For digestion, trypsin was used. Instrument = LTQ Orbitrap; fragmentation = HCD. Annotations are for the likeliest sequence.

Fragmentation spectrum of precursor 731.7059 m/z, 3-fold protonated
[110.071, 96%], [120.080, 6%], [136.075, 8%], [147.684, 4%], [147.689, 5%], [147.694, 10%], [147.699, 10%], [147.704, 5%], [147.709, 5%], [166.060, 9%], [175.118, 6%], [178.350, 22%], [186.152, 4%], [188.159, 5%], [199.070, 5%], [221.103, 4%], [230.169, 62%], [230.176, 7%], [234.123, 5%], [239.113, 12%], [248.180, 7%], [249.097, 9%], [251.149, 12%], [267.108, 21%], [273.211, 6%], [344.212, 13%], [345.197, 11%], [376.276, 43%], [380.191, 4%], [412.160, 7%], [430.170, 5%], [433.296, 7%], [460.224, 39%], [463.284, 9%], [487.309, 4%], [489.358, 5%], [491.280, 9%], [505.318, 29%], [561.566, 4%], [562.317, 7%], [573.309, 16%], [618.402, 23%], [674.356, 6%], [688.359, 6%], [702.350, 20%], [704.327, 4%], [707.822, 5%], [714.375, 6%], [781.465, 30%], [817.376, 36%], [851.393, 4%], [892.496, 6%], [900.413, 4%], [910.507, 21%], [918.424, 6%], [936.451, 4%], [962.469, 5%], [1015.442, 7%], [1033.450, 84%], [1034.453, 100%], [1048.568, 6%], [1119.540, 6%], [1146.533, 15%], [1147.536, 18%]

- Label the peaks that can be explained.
  immonium H (110.071), immonium Y (136.075), intact tag (230.169), int HE-CO (239.113), int HE-H2O (249.097), int IH (251.149), int HE (267.108), b1 (345.197), y1 (376.276), int IHE (380.191), int HEY-H2O (412.160), int HEY (430.170), b2 (460.224), y2-H2O (487.309), y2 (505.318), b3 (573.309), y3 (618.402), a4 (674.356), b4 (702.350), y4 (781.465), b5 (817.376), y5-H2O (892.496), b6-H2O (900.413), y5 (910.507), b6 (918.424), b7-H2O (1015.442), b7 (1033.450), b7 isotope (1034.453), b8 (1146.533), b8 isotope (1147.536)

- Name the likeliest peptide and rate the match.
  * (+229.16)-DDLEDTDIHEYLEK(+229.16) | very high

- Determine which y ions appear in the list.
  y1, y2, y3, y4 and y5.

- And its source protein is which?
  GTPase IMAP family member 4 (Gimap4, Q99JY3, Mus musculus), residues 157 to 170.

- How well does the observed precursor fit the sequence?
  The m/z calculates to 731.7036, so the error is +3.1 ppm.

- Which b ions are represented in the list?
  b1, b2, b3, b4, b5, b6, b7 and b8.